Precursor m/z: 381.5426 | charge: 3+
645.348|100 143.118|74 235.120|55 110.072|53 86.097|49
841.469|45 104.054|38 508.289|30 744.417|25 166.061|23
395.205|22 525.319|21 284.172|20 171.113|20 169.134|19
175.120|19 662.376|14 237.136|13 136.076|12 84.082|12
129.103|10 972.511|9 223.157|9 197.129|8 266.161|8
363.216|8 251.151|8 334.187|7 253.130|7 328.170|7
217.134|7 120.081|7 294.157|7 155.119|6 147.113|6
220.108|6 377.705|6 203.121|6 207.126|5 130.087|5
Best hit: AVMPVHIYGR
Probability: 99%
Modifications: none; Calculated monoisotopic mass: 1141.6066 Da; Error: -0.6 ppm; Intensity explained: 71%; Residues the ladder does not order: A1-V2, Y8-G9
What each peak is: y5 at 645.348, a2 at 143.118, imm(H) at 110.072, imm(L/I) at 86.097, y7 at 841.469, imm(M) at 104.054, y4 at 508.289, y6 at 744.417, y3 at 395.205, b2 at 171.113, int PV-CO at 169.134, y1 at 175.120, int VH at 237.136, imm(Y) at 136.076, y8 at 972.511, int HI-CO at 223.157, int PV at 197.129, int HI at 251.151, int PVH at 334.187, int VMP at 328.170

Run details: The sample under study is from Streptomyces rimosus subsp. rimosus. The sample: material: cells. enzyme=trypsin. Acquisition was done on Q Exactive HF. These are deconvoluted peaks, so an ion of higher charge, the precursor included, can appear at its 1+ m/z.